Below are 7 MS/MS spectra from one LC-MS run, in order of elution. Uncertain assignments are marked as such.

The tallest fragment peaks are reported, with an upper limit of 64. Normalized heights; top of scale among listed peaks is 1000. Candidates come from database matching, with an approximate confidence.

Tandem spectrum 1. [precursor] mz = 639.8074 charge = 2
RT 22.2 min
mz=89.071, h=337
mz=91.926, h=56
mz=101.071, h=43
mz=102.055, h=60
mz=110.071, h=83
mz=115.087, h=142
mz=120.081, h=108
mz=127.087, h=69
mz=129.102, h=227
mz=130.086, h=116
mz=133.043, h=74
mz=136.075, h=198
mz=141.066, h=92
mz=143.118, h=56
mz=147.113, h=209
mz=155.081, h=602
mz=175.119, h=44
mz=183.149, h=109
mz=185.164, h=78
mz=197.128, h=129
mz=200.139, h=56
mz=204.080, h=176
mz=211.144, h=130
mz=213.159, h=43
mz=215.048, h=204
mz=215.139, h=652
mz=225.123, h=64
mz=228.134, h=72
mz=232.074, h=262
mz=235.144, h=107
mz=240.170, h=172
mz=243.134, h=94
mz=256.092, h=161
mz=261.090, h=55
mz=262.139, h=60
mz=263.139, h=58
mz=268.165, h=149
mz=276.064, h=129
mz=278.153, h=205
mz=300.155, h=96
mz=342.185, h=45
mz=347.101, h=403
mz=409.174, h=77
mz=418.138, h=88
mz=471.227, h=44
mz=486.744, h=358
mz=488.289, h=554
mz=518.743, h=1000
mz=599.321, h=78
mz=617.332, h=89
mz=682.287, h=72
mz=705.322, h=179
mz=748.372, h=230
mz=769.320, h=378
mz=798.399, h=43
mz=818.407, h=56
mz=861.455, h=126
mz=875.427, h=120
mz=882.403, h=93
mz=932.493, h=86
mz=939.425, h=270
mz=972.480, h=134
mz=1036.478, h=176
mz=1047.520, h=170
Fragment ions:
| m/z | ion |
|---|---|
| 147.11 | y1 +K |
| 262.14 | y2 +D |
| 769.32 | y6 |
| 882.40 | y7 +I |
| 939.43 | y8 +G |
| 1036.48 | y9 +P |
| 518.74 | y9^2 |
| 243.13 | b2 +EL |
| 129.10 | y1-H2O |
| 130.09 | y1-NH3 |
| 225.12 | b2-H2O |
| 102.06 | a1 |
| 215.14 | a2 |
| 268.17 | int(LPG) |
| 133.04 | immonium C(cam) |
Sequence: ELPGIAC[Carbamidomethyl]LM[Dioxidation]DK
Confidence: very likely, 85%
Mods: carbamidomethylation on C7 and dioxidation on M9

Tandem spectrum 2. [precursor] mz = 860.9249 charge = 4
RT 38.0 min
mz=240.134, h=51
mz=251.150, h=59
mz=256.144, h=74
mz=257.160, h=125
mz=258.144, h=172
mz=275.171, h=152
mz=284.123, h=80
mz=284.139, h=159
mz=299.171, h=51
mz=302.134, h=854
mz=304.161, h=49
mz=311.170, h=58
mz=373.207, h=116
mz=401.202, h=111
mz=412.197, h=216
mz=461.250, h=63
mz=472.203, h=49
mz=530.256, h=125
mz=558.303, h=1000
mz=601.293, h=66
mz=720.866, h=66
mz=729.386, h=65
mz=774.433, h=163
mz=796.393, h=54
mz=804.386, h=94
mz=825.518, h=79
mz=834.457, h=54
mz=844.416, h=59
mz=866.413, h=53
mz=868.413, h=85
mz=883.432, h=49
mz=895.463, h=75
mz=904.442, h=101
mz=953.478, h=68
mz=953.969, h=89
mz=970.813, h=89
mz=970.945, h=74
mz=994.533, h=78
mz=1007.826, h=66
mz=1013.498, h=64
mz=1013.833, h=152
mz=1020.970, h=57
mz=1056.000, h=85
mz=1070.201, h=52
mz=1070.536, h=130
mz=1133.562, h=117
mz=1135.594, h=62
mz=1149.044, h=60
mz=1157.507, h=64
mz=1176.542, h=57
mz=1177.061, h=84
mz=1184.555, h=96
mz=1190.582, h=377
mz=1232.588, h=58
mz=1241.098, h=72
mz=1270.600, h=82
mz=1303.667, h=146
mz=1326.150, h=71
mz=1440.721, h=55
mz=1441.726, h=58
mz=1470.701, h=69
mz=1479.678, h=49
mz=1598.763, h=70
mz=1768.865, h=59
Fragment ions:
| m/z | ion |
|---|---|
| 275.17 | y2 +QK |
| 461.25 | y3 +W |
| 558.30 | y4 +P |
| 834.46 | y6 +YI |
| 1133.56 | y9 +PSD |
| 1190.58 | y10 +G |
| 1303.67 | y11 +I |
| 1440.72 | y12 +H |
| 720.87 | y12^2 |
| 804.39 | y20^3 |
| 1270.60 | y21^2 +E |
| 866.41 | y22^3 +G |
| 970.81 | y25^3 +SIL |
| 1013.50 | y26^3 +Q |
| 1070.20 | y28^3 +AV |
| 302.13 | b3 +TEA |
| 401.20 | b4 +V |
| 257.16 | y2-H2O |
| 258.14 | y2-NH3 |
| 284.12 | b3-H2O |
| 373.21 | a4 |
| 251.15 | int(IH) |
| 256.14 | int(PW-CO) |
| 284.14 | int(PW) |
| 299.17 | int(AVQ) |
| 412.20 | int(PWQ) |
| 472.20 | int(DENI) |
| 1013.83 | y26^3 13C |
| 1070.54 | y28^3 13C |
| 1441.73 | y12 13C |
Sequence: TEAVQSILGEDRLDDENIHIGPSDYIPWQK picked at isotope +2
Confidence: very likely, 85%
Competing matches: TEAVQSILGEDRLDDEN[Deamidated]IHIGPSDYIPWQK picked at isotope +1 (long shot, 10%)
The extra dalton could be deamidation or an isotope peak.
Mods: none

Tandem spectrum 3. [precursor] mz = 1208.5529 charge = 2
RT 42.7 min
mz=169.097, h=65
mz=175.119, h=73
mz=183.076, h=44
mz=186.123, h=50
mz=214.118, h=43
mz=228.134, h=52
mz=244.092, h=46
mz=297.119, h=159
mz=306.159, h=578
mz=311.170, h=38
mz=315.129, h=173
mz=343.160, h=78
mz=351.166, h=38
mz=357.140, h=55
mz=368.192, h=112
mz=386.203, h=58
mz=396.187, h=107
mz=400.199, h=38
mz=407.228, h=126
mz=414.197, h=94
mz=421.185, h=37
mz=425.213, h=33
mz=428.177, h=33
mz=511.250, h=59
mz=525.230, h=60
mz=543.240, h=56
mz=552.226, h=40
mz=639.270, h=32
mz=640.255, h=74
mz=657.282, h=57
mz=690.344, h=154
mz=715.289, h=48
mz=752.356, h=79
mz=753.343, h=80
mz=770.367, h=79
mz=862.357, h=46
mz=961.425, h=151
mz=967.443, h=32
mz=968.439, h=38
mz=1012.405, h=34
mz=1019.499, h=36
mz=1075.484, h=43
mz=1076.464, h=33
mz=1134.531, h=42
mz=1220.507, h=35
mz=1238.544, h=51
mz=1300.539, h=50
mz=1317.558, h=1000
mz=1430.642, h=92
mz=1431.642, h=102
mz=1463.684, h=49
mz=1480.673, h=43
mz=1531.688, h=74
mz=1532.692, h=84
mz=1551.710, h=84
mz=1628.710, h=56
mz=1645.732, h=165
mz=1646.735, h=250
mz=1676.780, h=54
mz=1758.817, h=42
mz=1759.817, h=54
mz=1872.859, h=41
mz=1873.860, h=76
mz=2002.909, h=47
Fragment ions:
| m/z | ion |
|---|---|
| 175.12 | y1 +R |
| 306.16 | y2 +M |
| 421.19 | y3 +D |
| 552.23 | y4 +M |
| 715.29 | y5 +Y |
| 862.36 | y6 +F |
| 961.43 | y7 +V |
| 1220.51 | y10 +GSD |
| 1317.56 | y11 +P |
| 1430.64 | y12 +I |
| 1531.69 | y13 +T |
| 1645.73 | y14 +N |
| 1758.82 | y15 +I |
| 1872.86 | y16 +N |
| 315.13 | b3 +EAN |
| 414.20 | b4 +V |
| 543.24 | b5 +E |
| 657.28 | b6 +N |
| 770.37 | b7 +I |
| 1300.54 | y11-NH3 |
| 1628.71 | y14-NH3 |
| 1134.53 | y20-H2O^2 |
| 183.08 | b2-H2O |
| 297.12 | b3-H2O |
| 396.19 | b4-H2O |
| 525.23 | b5-H2O |
| 639.27 | b6-H2O |
| 640.26 | b6-NH3 |
| 752.36 | b7-H2O |
| 753.34 | b7-NH3 |
| 967.44 | b9-H2O |
| 968.44 | b9-NH3 |
| 386.20 | a4 |
| 186.12 | int(NV-CO) |
| 214.12 | int(NV) |
| 228.13 | int(NI) |
| 244.09 | int(EN) |
| 343.16 | int(NVE) |
| 357.14 | int(PGSD) |
| 1431.64 | y12 13C |
| 1532.69 | y13 13C |
| 1646.74 | y14 13C |
| 1759.82 | y15 13C |
| 1873.86 | y16 13C |
Sequence: EANVENINTIPGSDVFYMDMR picked at isotope +1
Confidence: near certain, 99%
Mods: none

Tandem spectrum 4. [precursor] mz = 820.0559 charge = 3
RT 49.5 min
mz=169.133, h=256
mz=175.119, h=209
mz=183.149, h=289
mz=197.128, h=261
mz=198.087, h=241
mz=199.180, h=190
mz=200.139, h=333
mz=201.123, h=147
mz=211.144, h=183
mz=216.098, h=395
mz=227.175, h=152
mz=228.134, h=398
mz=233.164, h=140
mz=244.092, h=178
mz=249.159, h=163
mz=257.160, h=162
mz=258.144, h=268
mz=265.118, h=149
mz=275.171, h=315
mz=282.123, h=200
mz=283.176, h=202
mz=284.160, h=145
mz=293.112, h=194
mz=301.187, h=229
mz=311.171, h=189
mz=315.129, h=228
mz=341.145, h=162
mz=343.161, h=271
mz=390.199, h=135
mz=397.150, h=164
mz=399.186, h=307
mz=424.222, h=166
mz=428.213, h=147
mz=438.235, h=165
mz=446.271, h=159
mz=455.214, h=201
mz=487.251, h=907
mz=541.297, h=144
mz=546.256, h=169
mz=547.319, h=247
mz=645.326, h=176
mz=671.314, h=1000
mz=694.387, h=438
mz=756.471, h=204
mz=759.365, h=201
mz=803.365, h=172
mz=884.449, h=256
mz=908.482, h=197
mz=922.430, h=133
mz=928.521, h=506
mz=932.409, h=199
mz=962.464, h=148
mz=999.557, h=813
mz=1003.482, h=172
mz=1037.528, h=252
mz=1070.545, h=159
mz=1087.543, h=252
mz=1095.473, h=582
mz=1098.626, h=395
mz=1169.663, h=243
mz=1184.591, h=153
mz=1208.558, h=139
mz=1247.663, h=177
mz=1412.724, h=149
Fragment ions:
| m/z | ion |
|---|---|
| 275.17 | y2 +QK |
| 390.20 | y3 +D |
| 487.25 | y4 +P |
| 803.37 | y6 +NW[Oxidation] |
| 932.41 | y7 +E |
| 1095.47 | y8 +Y |
| 1208.56 | y9 +I |
| 216.10 | b3 +AGS |
| 1087.54 | b11 |
| 257.16 | y2-H2O |
| 258.14 | y2-NH3 |
| 671.31 | y5-H2O |
| 198.09 | b3-H2O |
| 311.17 | b4-H2O |
| 284.16 | int(PVS) |
| 341.15 | int(PDQ) |
| 399.19 | int(PVSD) |
| 546.26 | int(PVSDF) |
| 645.33 | int(PVSDFV) |
Sequence: AGSLPVSDFVNYIYENW[Oxidation]PDQK
Confidence: toss-up, 40%

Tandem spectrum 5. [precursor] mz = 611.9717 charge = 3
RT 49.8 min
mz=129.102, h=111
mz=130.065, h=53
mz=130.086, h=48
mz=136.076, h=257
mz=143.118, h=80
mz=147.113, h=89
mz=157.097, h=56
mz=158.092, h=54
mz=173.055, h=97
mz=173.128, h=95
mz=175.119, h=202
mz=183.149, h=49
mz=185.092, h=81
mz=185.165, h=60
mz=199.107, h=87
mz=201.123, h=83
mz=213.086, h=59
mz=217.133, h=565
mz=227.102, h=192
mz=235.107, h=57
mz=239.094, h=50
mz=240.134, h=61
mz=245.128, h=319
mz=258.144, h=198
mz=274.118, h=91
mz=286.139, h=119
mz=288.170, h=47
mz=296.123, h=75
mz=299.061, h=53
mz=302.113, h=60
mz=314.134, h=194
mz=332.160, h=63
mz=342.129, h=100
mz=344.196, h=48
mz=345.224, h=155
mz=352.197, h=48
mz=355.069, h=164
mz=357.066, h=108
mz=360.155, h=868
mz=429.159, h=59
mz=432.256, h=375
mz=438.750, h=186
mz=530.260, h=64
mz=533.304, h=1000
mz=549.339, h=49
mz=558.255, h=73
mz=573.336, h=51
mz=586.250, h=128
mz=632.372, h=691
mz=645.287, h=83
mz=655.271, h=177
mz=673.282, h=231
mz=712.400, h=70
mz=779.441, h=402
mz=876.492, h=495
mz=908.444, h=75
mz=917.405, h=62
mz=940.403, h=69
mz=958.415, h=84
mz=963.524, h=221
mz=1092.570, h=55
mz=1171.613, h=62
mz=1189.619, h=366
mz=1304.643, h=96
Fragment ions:
| m/z | ion |
|---|---|
| 175.12 | y1 +R |
| 345.22 | y3 +GI |
| 432.26 | y4 +S |
| 533.30 | y5 +T |
| 632.37 | y6 +V |
| 779.44 | y7 +F |
| 876.49 | y8 +P |
| 438.75 | y8^2 |
| 963.52 | y9 +S |
| 1092.57 | y10 +E |
| 1189.62 | y11 +P |
| 1304.64 | y12 +D |
| 173.06 | b2 +N[Deamidated]G |
| 286.14 | b3 +I |
| 530.26 | b5 +PF |
| 645.29 | b6 +D |
| 958.42 | b9 +PES |
| 158.09 | y1-NH3 |
| 1171.61 | y11-H2O |
| 940.40 | b9-H2O |
| 258.14 | a3 |
| 157.10 | int(SP-CO) |
| 173.13 | int(VT-CO) |
| 185.09 | int(SP) |
| 199.11 | int(PE-CO) |
| 201.12 | int(VT) |
| 213.09 | int(DP) |
| 217.13 | int(PF-CO) |
| 227.10 | int(PE) |
| 245.13 | int(PF) |
| 296.12 | int(PES-H2O) |
| 314.13 | int(PES) |
| 332.16 | int(SPF) |
| 342.13 | int(DPE) |
| 344.20 | int(PFV) |
| 360.16 | int(PFD) |
| 429.16 | int(DPES) |
| 558.26 | int(PESPF) |
| 586.25 | int(PFDPE) |
| 673.28 | int(PFDPES) |
Sequence: N[Deamidated]GIPFDPESPFVTSGIR
Confidence: very likely, 95%
Mods: deamidation on N1

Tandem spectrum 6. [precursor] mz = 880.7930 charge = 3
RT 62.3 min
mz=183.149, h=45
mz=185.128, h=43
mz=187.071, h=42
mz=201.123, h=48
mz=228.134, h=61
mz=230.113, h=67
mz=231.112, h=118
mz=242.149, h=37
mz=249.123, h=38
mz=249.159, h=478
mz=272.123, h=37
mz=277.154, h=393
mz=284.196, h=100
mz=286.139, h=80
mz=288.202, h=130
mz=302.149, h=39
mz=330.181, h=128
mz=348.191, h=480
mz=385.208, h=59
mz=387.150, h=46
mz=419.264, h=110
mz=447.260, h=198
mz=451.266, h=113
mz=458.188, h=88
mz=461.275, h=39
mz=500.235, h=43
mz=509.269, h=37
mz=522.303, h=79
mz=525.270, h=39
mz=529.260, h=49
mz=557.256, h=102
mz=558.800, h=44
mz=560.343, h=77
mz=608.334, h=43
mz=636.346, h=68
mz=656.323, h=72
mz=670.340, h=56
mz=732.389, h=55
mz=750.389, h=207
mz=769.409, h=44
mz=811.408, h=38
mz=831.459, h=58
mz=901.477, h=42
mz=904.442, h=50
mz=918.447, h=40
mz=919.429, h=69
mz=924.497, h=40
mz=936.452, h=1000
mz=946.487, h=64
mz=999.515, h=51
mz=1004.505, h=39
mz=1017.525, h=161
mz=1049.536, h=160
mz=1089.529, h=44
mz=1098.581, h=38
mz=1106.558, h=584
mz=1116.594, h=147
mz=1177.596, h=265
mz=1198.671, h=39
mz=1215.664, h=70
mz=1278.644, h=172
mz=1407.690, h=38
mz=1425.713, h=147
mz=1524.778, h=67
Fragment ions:
| m/z | ion |
|---|---|
| 288.20 | y2 +IR |
| 451.27 | y3 +Y |
| 522.30 | y4 +A |
| 636.35 | y5 +N |
| 750.39 | y6 +N |
| 936.45 | y8 +GE |
| 1049.54 | y9 +I |
| 525.27 | y9^2 |
| 1106.56 | y10 +G |
| 1177.60 | y11 +A |
| 1278.64 | y12 +T |
| 1425.71 | y13 +F |
| 1524.78 | y14 +V |
| 277.15 | b2 +YI |
| 348.19 | b3 +A |
| 447.26 | b4 +V |
| 560.34 | b5 +L |
| 732.39 | b7 +N[Deamidated]G |
| 831.46 | b8 +V |
| 946.49 | b9 +D |
| 1017.53 | b10 +A |
| 1116.59 | b11 +V |
| 1215.66 | b12 +V |
| 918.45 | y8-H2O |
| 919.43 | y8-NH3 |
| 1089.53 | y10-NH3 |
| 1407.69 | y13-H2O |
| 330.18 | b3-H2O |
| 999.52 | b10-H2O |
| 1098.58 | b11-H2O |
| 249.16 | a2 |
| 419.26 | a4 |
| 185.13 | int(IA) |
| 187.07 | int(DA) |
| 228.13 | int(GIG) |
| 230.11 | int(TAG) |
| 231.11 | int(FT-H2O) |
| 242.15 | int(AGI) |
| 249.12 | int(FT) |
| 272.12 | int(N[Deamidated]GV) |
| 284.20 | int(IAV) |
| 286.14 | int(LN[Deamidated]G) |
| 385.21 | int(VLN[Deamidated]G) |
| 387.15 | int(N[Deamidated]GVD) |
Sequence: YIAVLN[Deamidated]GVDAVVFTAGIGENNAYIR
Confidence: very likely, 95%
Mods: deamidation on N6

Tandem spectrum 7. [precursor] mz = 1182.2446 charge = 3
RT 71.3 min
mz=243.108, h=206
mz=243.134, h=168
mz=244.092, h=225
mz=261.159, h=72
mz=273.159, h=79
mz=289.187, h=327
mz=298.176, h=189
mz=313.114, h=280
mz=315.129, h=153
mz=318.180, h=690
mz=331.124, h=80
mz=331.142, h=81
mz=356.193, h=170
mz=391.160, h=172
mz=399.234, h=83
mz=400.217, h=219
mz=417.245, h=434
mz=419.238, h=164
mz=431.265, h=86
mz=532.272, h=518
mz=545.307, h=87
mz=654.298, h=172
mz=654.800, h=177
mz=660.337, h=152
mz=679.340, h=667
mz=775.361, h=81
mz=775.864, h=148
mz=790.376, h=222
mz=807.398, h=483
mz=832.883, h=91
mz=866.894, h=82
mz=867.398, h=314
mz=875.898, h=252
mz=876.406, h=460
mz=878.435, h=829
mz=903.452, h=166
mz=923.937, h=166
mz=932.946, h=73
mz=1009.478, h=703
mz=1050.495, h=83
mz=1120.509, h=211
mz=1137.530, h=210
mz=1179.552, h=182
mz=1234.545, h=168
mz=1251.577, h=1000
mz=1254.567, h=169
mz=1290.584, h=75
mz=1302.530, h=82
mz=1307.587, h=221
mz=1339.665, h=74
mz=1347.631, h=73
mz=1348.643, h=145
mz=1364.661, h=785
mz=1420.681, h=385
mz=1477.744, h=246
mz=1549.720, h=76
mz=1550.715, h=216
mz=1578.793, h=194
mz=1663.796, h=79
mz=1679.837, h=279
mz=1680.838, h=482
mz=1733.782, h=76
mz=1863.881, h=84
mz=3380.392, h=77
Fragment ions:
| m/z | ion |
|---|---|
| 289.19 | y3 +AAK |
| 417.25 | y4 +Q |
| 532.27 | y5 +D |
| 679.34 | y6 +F |
| 807.40 | y7 +Q |
| 878.44 | y8 +A |
| 1009.48 | y9 +M |
| 1137.53 | y10 +Q |
| 1251.58 | y11 +N |
| 1364.66 | y12 +L |
| 1477.74 | y13 +L |
| 1578.79 | y14 +T |
| 1679.84 | y15 +T |
| 318.18 | b3 +GLF |
| 431.27 | b4 +L |
| 545.31 | b5 +N |
| 660.34 | b6 +D |
| 903.45 | b8 +KD |
| 1050.50 | b9 +M[Oxidation] |
| 1307.59 | b11 +QE |
| 654.30 | b11^2 |
| 1420.68 | b12 +I |
| 1549.72 | b13 +E |
| 775.36 | b13^2 |
| 875.90 | b15^2 +NS |
| 1863.88 | b16 +I |
| 399.23 | y4-H2O |
| 400.22 | y4-NH3 |
| 790.38 | y7-NH3 |
| 1120.51 | y10-NH3 |
| 1234.55 | y11-NH3 |
| 1347.63 | y12-NH3 |
| 1733.78 | b15-NH3 |
| 866.89 | b15-H2O^2 |
| 923.94 | b16-NH3^2 |
| 243.11 | int(NQ) |
| 243.13 | int(EI) |
| 244.09 | int(EN) |
| 261.16 | int(LF) |
| 313.11 | int(ENS-H2O) |
| 315.13 | int(DQA) |
| 331.12 | int(ENS) |
| 331.14 | int(QMA) |
| 356.19 | int(LNQ) |
| 391.16 | int(QFD) |
| 654.80 | b11^2 13C |
| 775.86 | b13^2 13C |
| 867.40 | b15-H2O^2 13C |
| 876.41 | b15^2 13C |
| 1348.64 | y12-NH3 13C |
| 1550.72 | b13 13C |
| 1680.84 | y15 13C |
Sequence: GLFLNDKDM[Oxidation]QEIENSITTLLNQMAQFDQAAK picked at isotope +2
Confidence: near certain, 98%
Mods: oxidation on M9

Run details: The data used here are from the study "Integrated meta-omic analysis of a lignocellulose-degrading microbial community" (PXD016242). Sample conditions: organism: SEM1b microbial consortium (Ruminiclostridium thermocellum, Coprothermobacter proteolyticus, Methanothermobacter thermautotrophicus and others); material: cells from culture; medium: spruce cellulose medium; time: 18 h. Protease used: trypsin. Spectra from Q Exactive, fragmentation method HCD.